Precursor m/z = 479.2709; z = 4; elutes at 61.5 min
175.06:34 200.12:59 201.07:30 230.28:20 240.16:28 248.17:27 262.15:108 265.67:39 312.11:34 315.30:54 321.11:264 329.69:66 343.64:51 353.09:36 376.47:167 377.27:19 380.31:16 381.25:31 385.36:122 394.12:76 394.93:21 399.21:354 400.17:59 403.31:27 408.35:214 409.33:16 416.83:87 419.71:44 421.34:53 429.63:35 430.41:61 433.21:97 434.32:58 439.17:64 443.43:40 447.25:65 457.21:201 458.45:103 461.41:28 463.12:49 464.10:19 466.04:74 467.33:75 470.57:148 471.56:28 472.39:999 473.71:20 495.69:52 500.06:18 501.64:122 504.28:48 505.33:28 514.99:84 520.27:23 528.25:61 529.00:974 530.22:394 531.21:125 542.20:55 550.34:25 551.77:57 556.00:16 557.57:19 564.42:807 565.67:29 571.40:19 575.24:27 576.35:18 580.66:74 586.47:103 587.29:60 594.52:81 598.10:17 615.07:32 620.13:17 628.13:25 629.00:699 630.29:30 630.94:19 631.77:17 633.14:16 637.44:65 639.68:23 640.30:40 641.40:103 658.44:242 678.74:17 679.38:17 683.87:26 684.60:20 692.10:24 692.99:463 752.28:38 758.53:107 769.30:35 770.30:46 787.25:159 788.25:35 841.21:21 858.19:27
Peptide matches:
#1 [TMT6plex]-K[TMT6plex]VEQLAEQMHSR: 99%
Modifications: a TMT 6/10/11-plex tag on the N-terminus and a TMT 6/10/11-plex tag on K1 | Bond coverage: 9 of 11 | Protein match: RNA helicase (PAPYR_2619, A0ABQ8UPS0) | Position in protein: 286-297 | Observed mass: 1913.054 Da
Marked peaks:
472.39 → b4++
529.00 → b5++
564.42 → b6++
629.00 → b7++
692.99 → b8++
530.22 → y4+
399.21 → y3+
658.44 → y5+ or a2+
408.35 → b3++
787.25 → y6+
531.21 → y4+ M+1
385.36 → y6-H2O++
262.15 → y2+
758.53 → b9++
400.17 → y3+ M+1
640.30 → y5-H2O+
788.25 → y6+ M+1
175.06 → y1+

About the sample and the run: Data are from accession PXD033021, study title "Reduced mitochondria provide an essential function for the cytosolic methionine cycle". The sample comes from Paratrimastix pyriformis. Recorded for this sample: material: cells; tmt channels: differential centrifugation subcellular fractions (LOPIT). Digestion of the proteins employed trypsin. Which instrument and fragmentation? Orbitrap Fusion and CID. Fragments were measured at unit resolution, so match them within 0.5 m/z.